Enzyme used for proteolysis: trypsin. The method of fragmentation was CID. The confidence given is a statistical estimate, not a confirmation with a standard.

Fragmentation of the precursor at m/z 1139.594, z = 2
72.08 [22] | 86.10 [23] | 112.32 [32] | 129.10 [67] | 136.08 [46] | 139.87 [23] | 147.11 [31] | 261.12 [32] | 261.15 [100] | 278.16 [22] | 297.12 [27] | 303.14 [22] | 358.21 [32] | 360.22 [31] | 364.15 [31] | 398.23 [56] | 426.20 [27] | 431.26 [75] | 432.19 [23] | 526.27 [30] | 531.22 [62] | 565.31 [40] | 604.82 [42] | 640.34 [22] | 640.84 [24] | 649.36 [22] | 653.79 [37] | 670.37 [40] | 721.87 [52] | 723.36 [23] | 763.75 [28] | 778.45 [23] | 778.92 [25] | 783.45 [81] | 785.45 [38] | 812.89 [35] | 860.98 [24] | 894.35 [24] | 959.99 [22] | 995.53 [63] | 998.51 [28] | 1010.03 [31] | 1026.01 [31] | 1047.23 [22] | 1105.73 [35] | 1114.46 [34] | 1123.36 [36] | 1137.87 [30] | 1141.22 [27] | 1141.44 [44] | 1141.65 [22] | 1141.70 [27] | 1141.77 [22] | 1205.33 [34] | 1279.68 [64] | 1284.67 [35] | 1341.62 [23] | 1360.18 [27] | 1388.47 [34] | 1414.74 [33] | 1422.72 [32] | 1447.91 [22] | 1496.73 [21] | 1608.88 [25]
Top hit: RDWLVIPDAAAAYIYEAVNK, probability 99%
Explained intensity: 39%
Precursor neutral mass: 2277.173 Da
Identified fragments:
72.08 [22] <V immonium> | 86.10 [23] <L/I immonium> | 112.32 [32] <unknown> | 129.10 [67] <y1-H2O> | 136.08 [46] <Y immonium> | 139.87 [23] <unknown> | 147.11 [31] <y1> | 261.12 [32] <unknown> | 261.15 [100] <y2> | 278.16 [22] <unknown> | 297.12 [27] <unknown> | 303.14 [22] <unknown> | 358.21 [32] <unknown> | 360.22 [31] <y3> | 364.15 [31] <int YEA> | 398.23 [56] <unknown> | 426.20 [27] <unknown> | 431.26 [75] <y4> | 432.19 [23] <unknown> | 526.27 [30] <unknown> | 531.22 [62] <unknown> | 565.31 [40] <unknown> | 604.82 [42] <b11++> | 640.34 [22] <b12++> | 640.84 [24] <b12++ iso1> | 649.36 [22] <unknown> | 653.79 [37] <unknown> | 670.37 [40] <b5> | 721.87 [52] <b13++> | 723.36 [23] <y6> | 763.75 [28] <unknown> | 778.45 [23] <unknown> | 778.92 [25] <unknown> | 783.45 [81] <b6> | 785.45 [38] <unknown> | 812.89 [35] <unknown> | 860.98 [24] <unknown> | 894.35 [24] <unknown> | 959.99 [22] <b17++> | 995.53 [63] <b8> | 998.51 [28] <unknown> | 1010.03 [31] <unknown> | 1026.01 [31] <unknown> | 1047.23 [22] <unknown> | 1105.73 [35] <unknown> | 1114.46 [34] <unknown> | 1123.36 [36] <unknown> | 1137.87 [30] <unknown> | 1141.22 [27] <unknown> | 1141.44 [44] <unknown> | 1141.65 [22] <unknown> | 1141.70 [27] <unknown> | 1141.77 [22] <unknown> | 1205.33 [34] <unknown> | 1279.68 [64] <b12> | 1284.67 [35] <unknown> | 1341.62 [23] <unknown> | 1360.18 [27] <unknown> | 1388.47 [34] <unknown> | 1414.74 [33] <unknown> | 1422.72 [32] <unknown> | 1447.91 [22] <unknown> | 1496.73 [21] <unknown> | 1608.88 [25] <unknown>